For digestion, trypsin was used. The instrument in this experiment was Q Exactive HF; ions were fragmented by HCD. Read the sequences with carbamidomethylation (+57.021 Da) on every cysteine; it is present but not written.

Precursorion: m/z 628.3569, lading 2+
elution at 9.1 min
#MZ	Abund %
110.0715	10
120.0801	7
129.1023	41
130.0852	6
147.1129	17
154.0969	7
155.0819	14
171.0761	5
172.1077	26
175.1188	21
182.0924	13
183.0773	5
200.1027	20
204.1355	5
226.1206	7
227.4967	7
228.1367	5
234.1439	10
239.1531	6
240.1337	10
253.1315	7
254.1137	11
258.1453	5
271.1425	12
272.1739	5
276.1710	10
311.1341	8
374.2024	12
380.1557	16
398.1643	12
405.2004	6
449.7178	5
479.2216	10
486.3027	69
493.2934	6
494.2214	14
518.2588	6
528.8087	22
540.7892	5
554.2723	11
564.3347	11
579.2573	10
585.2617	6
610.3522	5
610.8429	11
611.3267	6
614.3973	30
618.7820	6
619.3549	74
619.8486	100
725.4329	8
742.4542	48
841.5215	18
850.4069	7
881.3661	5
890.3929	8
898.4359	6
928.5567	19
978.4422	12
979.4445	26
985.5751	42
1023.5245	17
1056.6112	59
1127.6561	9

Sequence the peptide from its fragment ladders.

The 2+ precursor ion, m/z 628.3569, has neutral mass 1254.699 Da.

y series read C-terminus first; origin at water plus a proton (19.018):
y1 175.1188: +156.1010 = R
y2 276.1710: +101.0522 = T
y4 486.3027: +210.1317 = possibly L/I + P (order not shown)
y5 614.3973: +128.0946 = K
y6 742.4542: +128.0569 = Q
y7 841.5215: +99.0673 = V
y8 928.5567: +87.0352 = S
y9 985.5751: +57.0184 = G
y10 1056.6112: +71.0361 = A
y11 1127.6561: +71.0449 = A
From: last y ion; to: whole peptide (MH+); difference: 128.05 = Q

Reading the b ions from the N-terminus, with a proton (1.007) as the start:
b2 200.1027: +199.0954 = possibly A + Q (order not shown)
b3 271.1425: +71.0398 = A

That gives QAAGSVQK[210.1317]TR; these steps do not settle the rest.

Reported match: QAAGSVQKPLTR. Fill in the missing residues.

Gap 210.1317 -> PL (210.137)
The peptide's calculated mass is 1254.704 Da.

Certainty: 99%
Assignments: {"619.8486": "prec-NH3++", "619.3549": "prec-H2O++", "486.3027": "y4", "1056.6112": "y10", "742.4542": "y6", "985.5751": "y9", "614.3973": "y5", "172.1077": "a2", "528.8087": "y10++", "175.1188": "y1", "200.1027": "b2", "928.5567": "y8", "841.5215": "y7", "182.0924": "b2-H2O", "398.1643": "b5-NH3", "271.1425": "b3", "254.1137": "b3-NH3", "564.3347": "y11++", "276.1710": "y2", "1127.6561": "y11", "725.4329": "y6-NH3", "311.1341": "b4-NH3", "253.1315": "b3-H2O", "493.2934": "y9++", "183.0773": "b2-NH3"}